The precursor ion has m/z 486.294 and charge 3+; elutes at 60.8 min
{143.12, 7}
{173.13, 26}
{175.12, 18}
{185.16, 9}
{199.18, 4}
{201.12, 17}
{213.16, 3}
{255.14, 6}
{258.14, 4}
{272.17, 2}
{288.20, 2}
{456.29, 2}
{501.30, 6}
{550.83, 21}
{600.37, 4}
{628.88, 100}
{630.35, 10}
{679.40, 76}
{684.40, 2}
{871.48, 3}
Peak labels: {"a2": 173.13, "y1": 175.12, "int(VL-CO)": 185.16, "b2": 201.12, "int(VL)": 213.16, "y2-NH3": 255.14, "b3": 258.14, "y2": 272.17, "y9++": 550.83, "y10++": 600.37, "y11++": 628.88, "y12++": 679.40, "y7-NH3": 871.48}
Candidates:
* VTGVVLFRQ(+0.98)LAPR, 0.95
Calculated mass: 1455.8562 Da | Explained intensity: 90% | Cleavages seen: 6 of 12 | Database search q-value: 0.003 | Observed mass: 1455.860 Da | Order not fixed by the main ion series: V5-A11

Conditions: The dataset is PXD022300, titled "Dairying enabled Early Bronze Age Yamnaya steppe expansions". Sample conditions: organism: Homo sapiens; material: dental calculus (ancient). Proteins were proteolysed with trypsin. The instrument was Q Exactive HF.